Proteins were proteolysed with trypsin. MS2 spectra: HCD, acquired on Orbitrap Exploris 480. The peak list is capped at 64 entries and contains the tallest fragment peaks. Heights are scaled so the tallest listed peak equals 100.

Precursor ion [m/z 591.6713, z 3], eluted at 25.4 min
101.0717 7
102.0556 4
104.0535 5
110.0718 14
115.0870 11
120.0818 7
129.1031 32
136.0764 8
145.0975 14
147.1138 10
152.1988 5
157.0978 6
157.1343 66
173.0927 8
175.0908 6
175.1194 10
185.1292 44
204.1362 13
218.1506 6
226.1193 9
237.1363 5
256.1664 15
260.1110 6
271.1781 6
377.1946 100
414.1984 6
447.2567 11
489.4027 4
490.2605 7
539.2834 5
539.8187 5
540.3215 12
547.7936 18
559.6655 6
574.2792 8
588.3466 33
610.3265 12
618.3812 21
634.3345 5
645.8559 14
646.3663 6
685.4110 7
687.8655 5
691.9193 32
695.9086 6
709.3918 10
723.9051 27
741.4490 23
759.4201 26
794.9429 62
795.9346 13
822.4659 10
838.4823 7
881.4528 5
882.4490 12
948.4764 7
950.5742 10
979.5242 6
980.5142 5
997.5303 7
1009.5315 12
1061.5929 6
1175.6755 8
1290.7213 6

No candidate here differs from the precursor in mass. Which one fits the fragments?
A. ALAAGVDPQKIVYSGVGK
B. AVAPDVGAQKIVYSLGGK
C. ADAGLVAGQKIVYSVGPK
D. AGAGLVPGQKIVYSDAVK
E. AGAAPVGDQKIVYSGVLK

A, namely ALAAGVDPQKIVYSGVGK. Matched b and y ions: 17 for A, 3 for B, 3 for C, 1 for D and 1 for E.

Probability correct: 99%
Fragment matches: 101.07 [imm Q], 129.10 [y1-H2O], 136.08 [imm Y], 147.11 [y1], 157.10 [internal GV], 157.13 [a2], 185.13 [b2], 204.14 [y2], 226.12 [internal PQ], 256.17 [b3], 447.26 [y5], 539.82 [y10(2+)], 588.35 [y11(2+)], 610.33 [y6], 645.86 [y12(2+)], 709.39 [y7], 723.91 [y14(2+)], 759.42 [y15(2+)], 794.94 [y16(2+)], 822.47 [y8], 950.57 [y9], 1061.59 [y10-NH3], 1175.68 [y11], 1290.72 [y12]